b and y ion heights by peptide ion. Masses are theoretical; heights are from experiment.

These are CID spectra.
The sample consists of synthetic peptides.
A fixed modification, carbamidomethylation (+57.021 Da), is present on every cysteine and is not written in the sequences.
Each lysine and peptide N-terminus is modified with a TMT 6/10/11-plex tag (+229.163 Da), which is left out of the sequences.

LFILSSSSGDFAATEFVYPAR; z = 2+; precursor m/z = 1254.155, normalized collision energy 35
• 490.323 (80) b2
• 506.272 (7) y4
• 603.407 (63) b3
• 605.341 (10) y5
• 716.491 (70) b4
• 752.409 (41) y6
• 803.523 (40) b5
• 809.381 (2) y15++
• 881.452 (3) y7
• 890.555 (17) b6
• 896.413 (1) y17++
• 977.587 (12) b7
• 982.499 (23) y8
• 1053.536 (21) y9
• 1064.619 (14) b8
• 1121.640 (6) b9
• 1124.573 (16) y10
• 1236.667 (69) b10
• 1271.642 (100) y11
• 1383.736 (5) b11
• 1386.669 (6) y12
• 1443.690 (15) y13
• 1454.773 (15) b12
• 1525.810 (14) b13
• 1530.722 (30) y14
• 1617.754 (33) y15
• 1626.858 (4) b14
• 1704.786 (52) y16
• 1755.900 (14) b15
• 1791.818 (65) y17
• 1902.969 (5) b16
• 1904.902 (42) y18

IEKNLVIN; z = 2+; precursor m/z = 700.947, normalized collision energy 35
• 343.254 (3) b1
• 472.297 (9) b2
• 528.845 (32) b5++
• 529.824 (3) y7++
• 578.379 (57) b6++
• 634.921 (100) b7++
• 829.555 (1) b3
• 929.598 (2) y6
• 1056.682 (1) b5
• 1058.641 (2) y7
• 1155.750 (3) b6

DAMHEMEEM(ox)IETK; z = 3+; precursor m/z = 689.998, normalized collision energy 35
• 342.670 (8) b4++
• 345.197 (4) b1
• 376.276 (35) y1
• 407.192 (38) b5++
• 416.234 (4) b2
• 433.746 (4) y5++
• 472.712 (23) b6++
• 477.323 (62) y2
• 498.268 (1) y6++
• 537.233 (3) b7++
• 547.275 (18) b3
• 562.789 (2) y7++
• 601.755 (62) b8++
• 606.366 (100) y3
• 628.309 (4) y8++
• 675.272 (86) b9++
• 719.450 (45) y4
• 731.814 (55) b10++
• 761.360 (3) y10++
• 796.336 (46) b11++
• 813.376 (13) b5
• 826.880 (2) y11++
• 846.859 (24) b12++
• 862.399 (4) y12++
• 866.485 (17) y5
• 944.417 (9) b6
• 995.528 (13) y6
• 1073.459 (9) b7
• 1124.571 (6) y7
• 1202.502 (6) b8
• 1255.611 (2) y8